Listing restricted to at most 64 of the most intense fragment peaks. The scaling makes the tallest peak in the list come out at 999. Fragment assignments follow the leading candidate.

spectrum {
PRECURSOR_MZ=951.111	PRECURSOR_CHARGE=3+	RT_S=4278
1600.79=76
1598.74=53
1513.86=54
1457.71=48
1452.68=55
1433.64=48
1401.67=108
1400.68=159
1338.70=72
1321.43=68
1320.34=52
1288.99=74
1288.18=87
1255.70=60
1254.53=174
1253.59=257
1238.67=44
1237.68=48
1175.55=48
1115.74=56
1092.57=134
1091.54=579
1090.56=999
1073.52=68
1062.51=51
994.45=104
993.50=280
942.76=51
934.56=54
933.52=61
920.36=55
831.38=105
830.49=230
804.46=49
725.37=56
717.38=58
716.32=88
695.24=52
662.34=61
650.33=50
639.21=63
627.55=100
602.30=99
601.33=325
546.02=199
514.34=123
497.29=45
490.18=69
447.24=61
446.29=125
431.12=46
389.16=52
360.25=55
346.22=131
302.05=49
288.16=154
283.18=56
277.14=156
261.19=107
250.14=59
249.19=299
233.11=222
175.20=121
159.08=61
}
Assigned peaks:
- imm(W), 159.08
- y1, 175.20
- a2, 249.19
- b2, 277.14
- y2, 288.16
- b3-18, 360.25
- y4, 514.34
- y9(2+), 546.02
- y5, 601.33
- y5 iso1, 602.30
- y10(2+), 627.55
- y6, 716.32
- y7, 830.49
- y7 iso1, 831.38
- y8, 993.50
- y8 iso1, 994.45
- y9-17, 1073.52
- y9, 1090.56
- y9 iso1, 1091.54
- y18(2+), 1115.74
- y20(2+), 1237.68
- y10, 1253.59
- y10 iso1, 1254.53
- y21(2+), 1288.18
- b11, 1338.70
- y11, 1400.68
- y11 iso1, 1401.67
- b12-18, 1433.64
- y12, 1513.86
- b13, 1598.74
- y13, 1600.79
Likeliest peptide: LYTEDWEADKSLFYPYNDSPELR [high, 99%]
Modifications: none; Formula: C131H183N29O43; Calculated mass: 2850.3025 Da; Matched intensity: 70%; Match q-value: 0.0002; Species: Homo sapiens; Precursor neutral mass: 2850.311 Da

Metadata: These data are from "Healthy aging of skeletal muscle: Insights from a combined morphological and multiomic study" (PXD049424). The sample comes from Homo sapiens. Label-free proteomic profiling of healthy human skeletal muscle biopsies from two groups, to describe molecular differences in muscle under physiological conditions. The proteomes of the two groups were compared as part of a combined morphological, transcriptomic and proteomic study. The protease here was trypsin. Instrument used: Orbitrap Fusion Lumos. Fragmentation used: HCD. Fragment masses are of low resolution, good to about 0.5 m/z.